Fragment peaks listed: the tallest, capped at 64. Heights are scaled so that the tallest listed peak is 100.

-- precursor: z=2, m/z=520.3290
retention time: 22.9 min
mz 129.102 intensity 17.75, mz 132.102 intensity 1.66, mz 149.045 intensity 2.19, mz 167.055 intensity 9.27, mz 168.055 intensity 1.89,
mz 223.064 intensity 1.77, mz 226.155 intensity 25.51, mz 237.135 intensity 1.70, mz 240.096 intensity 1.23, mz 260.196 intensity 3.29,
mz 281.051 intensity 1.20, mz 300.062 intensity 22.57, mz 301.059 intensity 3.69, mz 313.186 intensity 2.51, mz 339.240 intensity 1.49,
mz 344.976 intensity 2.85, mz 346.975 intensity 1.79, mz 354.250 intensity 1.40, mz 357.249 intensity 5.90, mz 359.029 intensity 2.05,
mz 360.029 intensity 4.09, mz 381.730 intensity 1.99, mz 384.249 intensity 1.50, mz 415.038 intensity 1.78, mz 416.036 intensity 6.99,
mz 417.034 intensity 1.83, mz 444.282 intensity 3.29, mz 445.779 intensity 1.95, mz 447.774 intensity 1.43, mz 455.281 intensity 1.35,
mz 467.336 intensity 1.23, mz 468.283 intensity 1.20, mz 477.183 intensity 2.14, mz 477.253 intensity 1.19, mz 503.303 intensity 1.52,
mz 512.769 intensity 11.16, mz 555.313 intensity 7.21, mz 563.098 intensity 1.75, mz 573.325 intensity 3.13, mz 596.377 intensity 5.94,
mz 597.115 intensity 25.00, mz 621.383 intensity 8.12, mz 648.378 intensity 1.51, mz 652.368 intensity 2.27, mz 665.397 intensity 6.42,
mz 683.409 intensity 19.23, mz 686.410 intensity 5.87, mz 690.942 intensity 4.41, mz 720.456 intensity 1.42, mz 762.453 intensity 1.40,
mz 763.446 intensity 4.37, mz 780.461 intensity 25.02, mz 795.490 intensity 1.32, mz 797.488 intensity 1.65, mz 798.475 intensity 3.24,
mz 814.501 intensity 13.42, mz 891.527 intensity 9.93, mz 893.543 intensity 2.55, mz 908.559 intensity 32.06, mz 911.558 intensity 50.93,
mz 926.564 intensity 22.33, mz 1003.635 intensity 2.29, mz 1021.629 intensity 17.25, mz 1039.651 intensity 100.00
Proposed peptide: KPKIESPKL
P(correct): 0.99
PTMs: none | Precursor error: -0.3 ppm | Explained intensity: 63% | Bond coverage: 8 of 8 | Source protein: Heat shock protein 105 kDa (HSPH1, Q92598) | Residues: 804-812 | Protein's organism: Homo sapiens | Neutral mass: 1038.643 Da | Residues the ladder does not order: none
Peak labels:
mz 129.102 intensity 17.75 (?), mz 132.102 intensity 1.66 (y1), mz 149.045 intensity 2.19 (?), mz 167.055 intensity 9.27 (?), mz 168.055 intensity 1.89 (?),
mz 223.064 intensity 1.77 (?), mz 226.155 intensity 25.51 (b2), mz 237.135 intensity 1.70 (?), mz 240.096 intensity 1.23 (?), mz 260.196 intensity 3.29 (y2),
mz 281.051 intensity 1.20 (?), mz 300.062 intensity 22.57 (?), mz 301.059 intensity 3.69 (?), mz 313.186 intensity 2.51 (int SPK), mz 339.240 intensity 1.49 (y3-H2O),
mz 344.976 intensity 2.85 (?), mz 346.975 intensity 1.79 (?), mz 354.250 intensity 1.40 (b3), mz 357.249 intensity 5.90 (y3), mz 359.029 intensity 2.05 (?),
mz 360.029 intensity 4.09 (?), mz 381.730 intensity 1.99 (b7-H2O 2+), mz 384.249 intensity 1.50 (?), mz 415.038 intensity 1.78 (?), mz 416.036 intensity 6.99 (?),
mz 417.034 intensity 1.83 (?), mz 444.282 intensity 3.29 (y4), mz 445.779 intensity 1.95 (b8-H2O 2+), mz 447.774 intensity 1.43 (y8-NH3 2+), mz 455.281 intensity 1.35 (?),
mz 467.336 intensity 1.23 (b4), mz 468.283 intensity 1.20 (int PKIE), mz 477.183 intensity 2.14 (?), mz 477.253 intensity 1.19 (?), mz 503.303 intensity 1.52 (?),
mz 512.769 intensity 11.16 (?), mz 555.313 intensity 7.21 (y5-H2O), mz 563.098 intensity 1.75 (?), mz 573.325 intensity 3.13 (y5), mz 596.377 intensity 5.94 (b5),
mz 597.115 intensity 25.00 (?), mz 621.383 intensity 8.12 (?), mz 648.378 intensity 1.51 (?), mz 652.368 intensity 2.27 (int PKIESP), mz 665.397 intensity 6.42 (b6-H2O),
mz 683.409 intensity 19.23 (b6), mz 686.410 intensity 5.87 (y6), mz 690.942 intensity 4.41 (?), mz 720.456 intensity 1.42 (?), mz 762.453 intensity 1.40 (b7-H2O),
mz 763.446 intensity 4.37 (?), mz 780.461 intensity 25.02 (b7), mz 795.490 intensity 1.32 (?), mz 797.488 intensity 1.65 (?), mz 798.475 intensity 3.24 (?),
mz 814.501 intensity 13.42 (y7), mz 891.527 intensity 9.93 (b8-NH3), mz 893.543 intensity 2.55 (y8-H2O), mz 908.559 intensity 32.06 (b8), mz 911.558 intensity 50.93 (y8),
mz 926.564 intensity 22.33 (?), mz 1003.635 intensity 2.29 (?), mz 1021.629 intensity 17.25 (?), mz 1039.651 intensity 100.00 (precursor)

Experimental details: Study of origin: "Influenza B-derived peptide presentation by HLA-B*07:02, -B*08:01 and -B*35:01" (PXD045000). This one is from Homo sapiens. Experimental condition: strain: C1R.B*07:02; material: B-lymphoblastoid cells; genotype: transfected with HLA-B*07:02; treatment: uninfected; extract: HLA class I peptides immunopurified with W6/32 antibody; fraction: pool 2. Undigested sample; no protease applied. The instrument was Q Exactive.